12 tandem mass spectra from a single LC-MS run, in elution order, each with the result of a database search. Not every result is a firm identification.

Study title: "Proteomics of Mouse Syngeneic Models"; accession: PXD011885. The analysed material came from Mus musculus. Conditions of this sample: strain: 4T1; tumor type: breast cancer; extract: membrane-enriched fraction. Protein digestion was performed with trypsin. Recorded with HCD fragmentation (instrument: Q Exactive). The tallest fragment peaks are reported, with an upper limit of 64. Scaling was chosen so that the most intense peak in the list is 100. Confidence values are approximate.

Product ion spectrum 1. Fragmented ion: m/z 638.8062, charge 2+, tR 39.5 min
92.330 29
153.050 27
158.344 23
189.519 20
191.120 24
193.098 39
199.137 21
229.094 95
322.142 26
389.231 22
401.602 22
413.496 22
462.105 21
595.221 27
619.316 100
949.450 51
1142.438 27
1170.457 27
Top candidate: NGGVC(+57.02)AVASNTAR (prob. 90%)
Elemental formula: C49H85N19O19S; Calculated mass: 1275.5990 Da; Precursor error: -0.9 ppm; Cleavages seen: 3 of 12; Residues whose order the peaks leave open: N1-G3, C5-V7, A8-R13
Peak assignments:
m/z 229.094: b3
m/z 619.316: y6
m/z 949.450: y9

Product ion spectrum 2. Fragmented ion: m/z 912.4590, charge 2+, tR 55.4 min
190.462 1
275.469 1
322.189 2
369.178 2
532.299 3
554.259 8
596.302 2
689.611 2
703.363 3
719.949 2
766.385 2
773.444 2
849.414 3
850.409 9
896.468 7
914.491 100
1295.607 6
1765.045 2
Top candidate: LWKDSGVQAC(+57.02)FNRSR (prob. 60%)
Peak assignments:
m/z 532.299: y4
m/z 896.468: b8-H2O
m/z 914.491: b8

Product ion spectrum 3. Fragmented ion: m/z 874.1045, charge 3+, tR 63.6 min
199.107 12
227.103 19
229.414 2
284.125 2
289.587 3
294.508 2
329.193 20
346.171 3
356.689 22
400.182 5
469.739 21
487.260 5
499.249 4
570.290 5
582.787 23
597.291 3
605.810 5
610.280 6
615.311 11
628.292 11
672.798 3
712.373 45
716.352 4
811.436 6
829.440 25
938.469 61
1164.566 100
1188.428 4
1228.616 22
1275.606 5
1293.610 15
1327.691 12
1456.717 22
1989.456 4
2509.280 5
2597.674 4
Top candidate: KDVSQGTLPSSGAVEPEPEPQGTPGR (prob. 90%)
Elemental formula: C110H178N32O42; Calculated mass: 2619.2776 Da; Precursor error: +5.4 ppm; Cleavages seen: 10 of 25; Residues whose order the peaks leave open: K1-G6, P9-A13, P16-E17, P18-E19, P20-Q21, G22-T23, P24-R26
Peak assignments:
m/z 199.107: TP internal
m/z 227.103: b2-NH3
m/z 329.193: y3
m/z 356.689: y7²⁺
m/z 400.182: PSSGA internal
m/z 469.739: y9²⁺
m/z 487.260: y5
m/z 499.249: PSSGAV internal
m/z 570.290: b12-H2O²⁺
m/z 582.787: y11²⁺
m/z 597.291: b6-H2O
m/z 605.810: b13-H2O²⁺
m/z 610.280: PEPQGT internal
m/z 615.311: b6
m/z 712.373: y7
m/z 716.352: b7
m/z 811.436: b8-H2O
m/z 829.440: b8
m/z 938.469: y9
m/z 1164.566: y11
m/z 1228.616: b13
m/z 1275.606: y12-H2O
m/z 1293.610: y12
m/z 1327.691: b14
m/z 1456.717: b15

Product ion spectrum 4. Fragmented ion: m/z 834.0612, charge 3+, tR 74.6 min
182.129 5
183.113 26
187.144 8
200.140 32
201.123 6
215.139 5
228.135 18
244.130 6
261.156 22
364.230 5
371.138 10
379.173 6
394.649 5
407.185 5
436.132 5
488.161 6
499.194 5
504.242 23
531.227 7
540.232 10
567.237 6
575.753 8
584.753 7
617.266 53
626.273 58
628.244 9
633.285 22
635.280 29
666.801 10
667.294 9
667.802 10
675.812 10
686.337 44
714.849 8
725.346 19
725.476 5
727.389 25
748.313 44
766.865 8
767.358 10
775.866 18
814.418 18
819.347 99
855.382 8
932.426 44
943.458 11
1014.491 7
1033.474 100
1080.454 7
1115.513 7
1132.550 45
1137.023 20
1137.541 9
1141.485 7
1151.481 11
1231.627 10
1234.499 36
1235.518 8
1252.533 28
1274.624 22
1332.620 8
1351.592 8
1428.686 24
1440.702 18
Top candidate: QVC(+57.02)QELDHSATVVTIADENENK (prob. 99%)
Elemental formula: C102H166N30O41S; Calculated mass: 2499.1547 Da; Precursor error: +2.8 ppm; Cleavages seen: 11 of 21; Residues whose order the peaks leave open: Q1-V2, C3-A10, N19-E20, N21-K22
Peak assignments:
m/z 183.113: TV-H2O internal
m/z 187.144: TI-CO internal
m/z 200.140: a2
m/z 201.123: TV internal
m/z 215.139: TI internal
m/z 228.135: b2
m/z 244.130: y2-NH3
m/z 261.156: y2
m/z 371.138: b3-NH3
m/z 488.161: DENE internal
m/z 499.194: b4-NH3
m/z 504.242: y4
m/z 531.227: C(+57.02)QEL internal
m/z 540.232: b9-H2O²⁺
m/z 575.753: b10-H2O²⁺
m/z 584.753: b10²⁺
m/z 626.273: b11-H2O²⁺
m/z 628.244: b5-NH3
m/z 633.285: y5
m/z 635.280: b11²⁺
m/z 675.812: b12-H2O²⁺
m/z 725.346: b13-H2O²⁺
m/z 748.313: y6
m/z 775.866: b14-H2O²⁺
m/z 819.347: y7
m/z 932.426: y8
m/z 1033.474: y9
m/z 1080.454: b9-NH3
m/z 1115.513: y10-NH3
m/z 1132.550: y10
m/z 1137.023: y20²⁺
m/z 1151.481: b10-NH3
m/z 1231.627: y11
m/z 1252.533: b11-NH3
m/z 1351.592: b12-NH3

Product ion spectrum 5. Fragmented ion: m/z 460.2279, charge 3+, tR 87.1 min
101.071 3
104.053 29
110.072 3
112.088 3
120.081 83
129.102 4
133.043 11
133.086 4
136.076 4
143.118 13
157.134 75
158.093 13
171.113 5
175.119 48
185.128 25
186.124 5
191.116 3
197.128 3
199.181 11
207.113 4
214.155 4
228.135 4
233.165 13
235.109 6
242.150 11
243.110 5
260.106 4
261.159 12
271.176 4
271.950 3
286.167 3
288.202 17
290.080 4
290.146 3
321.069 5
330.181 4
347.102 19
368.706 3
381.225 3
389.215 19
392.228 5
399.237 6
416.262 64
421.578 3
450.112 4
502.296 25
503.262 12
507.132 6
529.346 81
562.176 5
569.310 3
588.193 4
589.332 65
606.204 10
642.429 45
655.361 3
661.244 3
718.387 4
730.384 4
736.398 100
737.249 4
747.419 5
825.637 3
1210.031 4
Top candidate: VC(+57.02)C(+57.02)EGMLIQLR (prob. 99%)
Elemental formula: C56H99N17O17S3; Calculated mass: 1377.6567 Da; Precursor error: +3.7 ppm; Cleavages seen: 7 of 10; Residues whose order the peaks leave open: V1-C2, C3-G5
Peak assignments:
m/z 101.071: immonium Q
m/z 104.053: immonium M
m/z 112.088: immonium R-NH3
m/z 133.043: immonium C(cam)
m/z 158.093: y1-NH3
m/z 175.119: y1
m/z 260.106: b2
m/z 271.176: y2-NH3
m/z 288.202: y2
m/z 347.102: C(+57.02)EG internal
m/z 399.237: y3-NH3
m/z 416.262: y3
m/z 450.112: C(+57.02)C(+57.02)E internal
m/z 507.132: C(+57.02)C(+57.02)EG internal
m/z 529.346: y4
m/z 588.193: b5-H2O
m/z 606.204: b5
m/z 642.429: y5
m/z 737.249: b6

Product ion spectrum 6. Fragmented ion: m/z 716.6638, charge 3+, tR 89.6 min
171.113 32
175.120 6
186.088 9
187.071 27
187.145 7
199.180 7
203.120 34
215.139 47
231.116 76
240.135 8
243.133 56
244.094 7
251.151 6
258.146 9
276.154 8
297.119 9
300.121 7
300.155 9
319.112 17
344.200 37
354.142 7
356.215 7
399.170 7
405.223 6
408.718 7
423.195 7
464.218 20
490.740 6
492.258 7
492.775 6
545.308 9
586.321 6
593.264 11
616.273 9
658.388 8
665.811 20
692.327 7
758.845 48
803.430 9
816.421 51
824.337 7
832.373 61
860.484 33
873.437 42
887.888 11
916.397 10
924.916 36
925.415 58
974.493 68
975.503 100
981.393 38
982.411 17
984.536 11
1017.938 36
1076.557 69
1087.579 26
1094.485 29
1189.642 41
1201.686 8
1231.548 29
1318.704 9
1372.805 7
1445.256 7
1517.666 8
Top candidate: LGEGQFGEVHLC(+57.02)EVEGMEK (prob. 99%)
Elemental formula: C91H142N24O32S2; Calculated mass: 2146.9663 Da; Precursor error: +1.5 ppm; Cleavages seen: 13 of 18; Residues whose order the peaks leave open: G4-Q5, G7-E8, C12-E13, G16-M17, E18-K19
Peak assignments:
m/z 171.113: b2
m/z 244.094: GEG internal
m/z 258.146: y2-H2O
m/z 276.154: y2
m/z 300.155: b3
m/z 423.195: GEVH internal
m/z 464.218: y4
m/z 593.264: y5
m/z 616.273: y10²⁺
m/z 665.811: y11²⁺
m/z 692.327: y6
m/z 758.845: y13²⁺
m/z 832.373: y14²⁺
m/z 887.888: y15-NH3²⁺
m/z 916.397: y16-NH3²⁺
m/z 924.916: y16²⁺
m/z 925.415: y16²⁺ iso1
m/z 981.393: y8
m/z 1017.938: y18²⁺
m/z 1094.485: y9
m/z 1231.548: y10
Probably co-isolated: IELTDTTLEQIR (2+), giving y1 175.120, b2 243.133, b3 356.215, y5 658.388, y7 860.484, y8 975.503, y9 1076.557, y10 1189.642

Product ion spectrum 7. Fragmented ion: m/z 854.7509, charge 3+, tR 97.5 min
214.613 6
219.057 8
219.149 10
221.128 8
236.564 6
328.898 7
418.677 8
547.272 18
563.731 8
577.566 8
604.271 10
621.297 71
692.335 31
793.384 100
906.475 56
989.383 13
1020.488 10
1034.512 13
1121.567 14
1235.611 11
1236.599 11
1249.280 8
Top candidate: FVQGSTTALVC(+57.02)YNSQITAPYADR (prob. 90%)
Elemental formula: C112H172N30O37S; Calculated mass: 2561.2220 Da; Precursor error: +3.4 ppm; Cleavages seen: 7 of 22; Residues whose order the peaks leave open: F1-Y12, P19-R23
Peak assignments:
m/z 219.149: a2
m/z 604.271: y5-NH3
m/z 621.297: y5
m/z 692.335: y6
m/z 793.384: y7
m/z 906.475: y8
m/z 1034.512: y9
m/z 1121.567: y10
m/z 1235.611: y11

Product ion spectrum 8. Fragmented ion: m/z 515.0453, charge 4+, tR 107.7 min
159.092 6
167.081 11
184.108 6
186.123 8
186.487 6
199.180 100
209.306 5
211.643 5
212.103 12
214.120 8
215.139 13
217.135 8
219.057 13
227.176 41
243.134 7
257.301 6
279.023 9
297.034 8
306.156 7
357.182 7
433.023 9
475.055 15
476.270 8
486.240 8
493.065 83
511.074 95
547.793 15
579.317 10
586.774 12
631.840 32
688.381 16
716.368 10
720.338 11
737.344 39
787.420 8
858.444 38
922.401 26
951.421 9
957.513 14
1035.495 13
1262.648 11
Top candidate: LLLENVLPAHVAAHFIGDK (prob. 99%)
Elemental formula: C96H153N25O25; Calculated mass: 2056.1469 Da; Precursor error: +2.5 ppm; Cleavages seen: 9 of 18; Residues whose order the peaks leave open: L3-V6, P8-A9, F15-K19
Peak assignments:
m/z 199.180: a2
m/z 227.176: b2
m/z 306.156: PAH internal
m/z 547.793: y10²⁺
m/z 579.317: y5
m/z 631.840: y12²⁺
m/z 688.381: y13²⁺
m/z 716.368: y6
m/z 787.420: y7
m/z 858.444: y8
m/z 957.513: y9
m/z 1262.648: y12

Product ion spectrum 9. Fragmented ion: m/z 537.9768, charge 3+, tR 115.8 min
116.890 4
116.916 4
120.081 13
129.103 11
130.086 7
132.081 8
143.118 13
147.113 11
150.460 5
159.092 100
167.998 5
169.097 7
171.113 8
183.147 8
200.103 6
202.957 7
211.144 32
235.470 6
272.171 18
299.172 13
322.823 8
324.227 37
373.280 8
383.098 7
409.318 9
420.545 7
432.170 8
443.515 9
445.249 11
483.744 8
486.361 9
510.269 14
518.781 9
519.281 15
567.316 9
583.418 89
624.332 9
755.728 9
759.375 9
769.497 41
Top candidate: VAQLDTSQWPLLLK (prob. 99%)
Elemental formula: C75H122N18O21; Calculated mass: 1610.9032 Da; Precursor error: +3.3 ppm; Cleavages seen: 7 of 13; Residues whose order the peaks leave open: V1-A2, L4-Q8
Peak assignments:
m/z 129.103: y1-H2O
m/z 130.086: y1-NH3
m/z 143.118: a2
m/z 147.113: y1
m/z 159.092: immonium W
m/z 171.113: b2
m/z 183.147: PL-CO internal
m/z 200.103: AQ internal
m/z 211.144: PL internal
m/z 299.172: b3
m/z 324.227: PLL internal
m/z 373.280: y3
m/z 432.170: DTSQ internal
m/z 486.361: y4
m/z 583.418: y5
m/z 769.497: y6

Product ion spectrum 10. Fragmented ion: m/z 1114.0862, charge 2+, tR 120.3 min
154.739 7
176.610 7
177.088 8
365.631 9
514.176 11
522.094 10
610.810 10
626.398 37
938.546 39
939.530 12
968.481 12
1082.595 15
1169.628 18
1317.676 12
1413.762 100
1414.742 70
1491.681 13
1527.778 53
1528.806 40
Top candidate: MAGILDVNPFSGSPQSPQLIR (prob. 90%)
Elemental formula: C98H159N27O30S; Calculated mass: 2226.1467 Da; Precursor error: +5.0 ppm; Cleavages seen: 6 of 20; Residues whose order the peaks leave open: M1-V7, P9-F10, G12-S13, P14-S16, P17-R21
Peak assignments:
m/z 626.398: y5
m/z 938.546: y8
m/z 1082.595: y10
m/z 1169.628: y11
m/z 1413.762: y13
m/z 1527.778: y14

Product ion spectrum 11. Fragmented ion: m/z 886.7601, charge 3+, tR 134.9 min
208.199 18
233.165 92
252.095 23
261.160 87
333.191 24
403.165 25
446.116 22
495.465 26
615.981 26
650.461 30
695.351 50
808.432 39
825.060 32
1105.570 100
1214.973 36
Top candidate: FLIMAAEMEQSSGTGPAELSQFWK (prob. 60%)
Peak assignments:
m/z 233.165: a2
m/z 261.160: b2
m/z 333.191: y2
m/z 403.165: MAAE internal
m/z 695.351: y5
m/z 808.432: y6
m/z 1105.570: y9

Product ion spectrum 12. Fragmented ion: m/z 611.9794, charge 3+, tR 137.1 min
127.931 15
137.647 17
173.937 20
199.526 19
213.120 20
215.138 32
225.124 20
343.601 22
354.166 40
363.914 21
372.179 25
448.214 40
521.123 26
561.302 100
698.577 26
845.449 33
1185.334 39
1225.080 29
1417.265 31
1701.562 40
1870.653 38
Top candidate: ELELEFDLGNLLASDR (prob. 90%)
Elemental formula: C80H128N20O29; Calculated mass: 1832.9156 Da; Precursor error: +0.4 ppm; Cleavages seen: 4 of 15; Residues whose order the peaks leave open: E1-E3, L4-L8, G9-L11, A13-R16
Peak assignments:
m/z 215.138: a2
m/z 225.124: b2-H2O
m/z 354.166: b3-H2O
m/z 372.179: b3
m/z 448.214: y4
m/z 561.302: y5
m/z 845.449: y8